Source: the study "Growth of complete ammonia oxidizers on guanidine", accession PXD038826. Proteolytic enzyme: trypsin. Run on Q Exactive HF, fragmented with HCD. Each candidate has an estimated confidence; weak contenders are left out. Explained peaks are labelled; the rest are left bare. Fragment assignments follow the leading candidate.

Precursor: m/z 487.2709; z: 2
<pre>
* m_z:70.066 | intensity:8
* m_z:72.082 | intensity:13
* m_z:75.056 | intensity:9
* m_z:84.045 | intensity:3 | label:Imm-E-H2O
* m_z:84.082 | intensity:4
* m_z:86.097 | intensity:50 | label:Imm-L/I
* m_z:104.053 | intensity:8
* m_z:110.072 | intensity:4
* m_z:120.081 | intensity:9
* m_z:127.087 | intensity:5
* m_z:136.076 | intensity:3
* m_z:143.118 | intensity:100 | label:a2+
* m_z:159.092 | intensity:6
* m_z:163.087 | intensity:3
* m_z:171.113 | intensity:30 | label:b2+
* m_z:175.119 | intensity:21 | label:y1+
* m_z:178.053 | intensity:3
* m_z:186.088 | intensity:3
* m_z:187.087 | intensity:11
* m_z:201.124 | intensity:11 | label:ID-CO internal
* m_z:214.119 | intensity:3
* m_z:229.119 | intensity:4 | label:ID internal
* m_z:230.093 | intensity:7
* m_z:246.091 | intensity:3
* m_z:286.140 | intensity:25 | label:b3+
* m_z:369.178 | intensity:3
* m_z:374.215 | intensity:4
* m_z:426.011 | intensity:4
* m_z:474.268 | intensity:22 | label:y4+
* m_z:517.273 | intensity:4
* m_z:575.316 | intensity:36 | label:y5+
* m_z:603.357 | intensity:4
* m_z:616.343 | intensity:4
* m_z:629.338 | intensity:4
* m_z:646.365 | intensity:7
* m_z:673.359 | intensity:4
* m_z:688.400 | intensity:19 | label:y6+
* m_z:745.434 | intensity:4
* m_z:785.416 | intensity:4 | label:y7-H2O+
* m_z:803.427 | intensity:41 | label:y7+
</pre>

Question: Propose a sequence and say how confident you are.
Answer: GIDLTGLER (0.99)